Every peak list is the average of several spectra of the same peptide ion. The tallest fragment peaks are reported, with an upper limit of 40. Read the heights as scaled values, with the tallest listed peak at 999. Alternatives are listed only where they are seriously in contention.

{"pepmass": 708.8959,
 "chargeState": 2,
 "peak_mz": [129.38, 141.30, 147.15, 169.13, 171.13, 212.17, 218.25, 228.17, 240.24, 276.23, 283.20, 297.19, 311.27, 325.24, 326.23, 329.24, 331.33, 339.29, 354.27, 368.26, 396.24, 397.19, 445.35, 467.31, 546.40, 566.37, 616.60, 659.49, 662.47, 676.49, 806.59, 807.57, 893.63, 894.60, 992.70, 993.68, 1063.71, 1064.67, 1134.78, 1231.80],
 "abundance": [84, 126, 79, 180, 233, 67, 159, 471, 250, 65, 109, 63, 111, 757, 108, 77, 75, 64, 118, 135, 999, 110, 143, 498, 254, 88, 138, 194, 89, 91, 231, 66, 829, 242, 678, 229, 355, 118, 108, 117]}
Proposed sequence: AGGPAAVSFLTNIAK, almost certain, 99%
PTMs: none
Elemental formula: C64H105N17O19
Peak annotations:
147.15: y(1)
218.25: y(2)
331.33: y(3)
445.35: y(4)
546.40: y(5)
659.49: y(6)
806.59: y(7)
893.63: y(8)
992.70: y(9)
1063.71: y(10)
1134.78: y(11)
1231.80: y(12)
616.60: y(12)²⁺
283.20: b(4)
354.27: b(5)
169.13: b(3)-NH3
807.57: y(7) 13C
894.60: y(8) 13C
993.68: y(9) 13C
1064.67: y(10) 13C

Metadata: The sample was prepared from Zea mays. Precursor fragmentation: HCD. Low-resolution MS/MS; allow 0.5 m/z on fragment masses.